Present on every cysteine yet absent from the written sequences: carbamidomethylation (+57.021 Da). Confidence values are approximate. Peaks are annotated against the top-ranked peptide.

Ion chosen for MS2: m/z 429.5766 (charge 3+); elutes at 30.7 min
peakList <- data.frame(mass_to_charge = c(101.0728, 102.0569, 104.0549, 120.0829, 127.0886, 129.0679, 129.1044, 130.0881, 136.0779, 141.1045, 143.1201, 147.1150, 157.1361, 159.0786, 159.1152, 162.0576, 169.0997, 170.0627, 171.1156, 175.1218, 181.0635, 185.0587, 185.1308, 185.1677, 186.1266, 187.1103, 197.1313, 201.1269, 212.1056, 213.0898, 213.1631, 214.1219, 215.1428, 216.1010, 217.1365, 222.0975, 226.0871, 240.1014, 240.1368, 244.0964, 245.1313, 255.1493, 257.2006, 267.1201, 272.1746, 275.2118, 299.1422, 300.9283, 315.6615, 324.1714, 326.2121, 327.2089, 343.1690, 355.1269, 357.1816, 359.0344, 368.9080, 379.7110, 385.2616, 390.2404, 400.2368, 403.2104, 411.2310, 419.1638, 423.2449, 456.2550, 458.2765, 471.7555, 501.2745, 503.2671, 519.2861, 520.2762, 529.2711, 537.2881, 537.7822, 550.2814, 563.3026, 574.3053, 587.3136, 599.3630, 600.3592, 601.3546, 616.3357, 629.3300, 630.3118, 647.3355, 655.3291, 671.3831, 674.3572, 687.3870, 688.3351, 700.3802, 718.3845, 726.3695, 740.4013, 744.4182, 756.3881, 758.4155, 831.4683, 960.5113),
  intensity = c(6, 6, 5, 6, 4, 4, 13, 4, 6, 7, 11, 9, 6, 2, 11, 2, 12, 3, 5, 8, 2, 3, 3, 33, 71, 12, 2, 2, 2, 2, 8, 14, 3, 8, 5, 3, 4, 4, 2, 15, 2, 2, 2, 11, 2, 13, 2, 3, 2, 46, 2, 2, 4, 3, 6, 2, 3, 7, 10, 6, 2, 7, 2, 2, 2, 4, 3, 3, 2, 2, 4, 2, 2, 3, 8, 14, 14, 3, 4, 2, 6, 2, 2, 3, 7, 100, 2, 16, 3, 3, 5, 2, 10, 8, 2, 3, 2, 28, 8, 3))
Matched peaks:
101.0728  imm. Q
102.0569  imm. E
129.1044  y1-H2O
130.0881  y1-NH3
147.1150  y1
185.1677  a2
187.1103  y3-NH3++
213.1631  b2
257.2006  y2-H2O
275.2118  y2
315.6615  y5-NH3++
327.2089  b3
343.1690  int. VNE
357.1816  int. NEL
390.2404  y3
456.2550  b4
471.7555  y8-H2O++
501.2745  y4-H2O
519.2861  y4
529.2711  y9-NH3++
537.7822  y9++
587.3136  y10++
629.3300  y5-H2O
630.3118  y5-NH3
700.3802  y6-H2O
718.3845  y6
831.4683  y7
960.5113  y8
Sequence: LVNELAQEN(deam)KK, probability 99%
PTMs: deamidation on N9
Molecular formula: C55H95N15O20
Calculated mass: 1285.6878 Da
Share of listed intensity explained: 24%
Taxon: Brochothrix thermosphacta
Order not fixed by the main ion series: A6-Q7

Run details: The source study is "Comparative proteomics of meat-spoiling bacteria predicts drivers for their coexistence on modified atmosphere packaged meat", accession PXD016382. Proteolysis: trypsin. Mass spectrometer Q Exactive HF-X, fragmentation HCD.